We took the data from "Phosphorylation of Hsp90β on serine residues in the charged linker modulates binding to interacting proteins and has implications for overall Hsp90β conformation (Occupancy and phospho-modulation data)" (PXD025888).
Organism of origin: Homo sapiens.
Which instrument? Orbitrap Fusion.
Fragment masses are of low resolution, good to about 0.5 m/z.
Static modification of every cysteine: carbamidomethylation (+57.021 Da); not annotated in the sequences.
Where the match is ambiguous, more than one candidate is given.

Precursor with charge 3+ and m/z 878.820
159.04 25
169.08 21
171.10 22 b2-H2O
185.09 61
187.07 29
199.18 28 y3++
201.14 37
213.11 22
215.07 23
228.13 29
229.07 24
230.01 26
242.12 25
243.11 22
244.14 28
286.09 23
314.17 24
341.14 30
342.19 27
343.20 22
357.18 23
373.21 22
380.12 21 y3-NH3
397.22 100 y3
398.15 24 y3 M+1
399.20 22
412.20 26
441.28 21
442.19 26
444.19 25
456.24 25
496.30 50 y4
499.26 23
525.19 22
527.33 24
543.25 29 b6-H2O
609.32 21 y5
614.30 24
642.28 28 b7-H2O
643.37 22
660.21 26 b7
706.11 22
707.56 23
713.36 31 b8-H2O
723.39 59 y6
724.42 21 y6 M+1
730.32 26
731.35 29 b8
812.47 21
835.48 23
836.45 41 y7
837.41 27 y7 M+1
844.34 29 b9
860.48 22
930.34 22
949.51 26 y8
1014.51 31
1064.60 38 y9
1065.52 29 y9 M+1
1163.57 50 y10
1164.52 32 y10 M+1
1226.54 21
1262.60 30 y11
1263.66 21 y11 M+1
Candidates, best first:
1) TSVDSAVAINDLSVVVDLLNIVNQK[Label:13C(6)15N(2)], almost certain, 98%
Mods: a heavy SILAC label on K25
Calculated mass: 2633.4367 Da
Matched intensity: 44%
Measured neutral mass: 2633.438 Da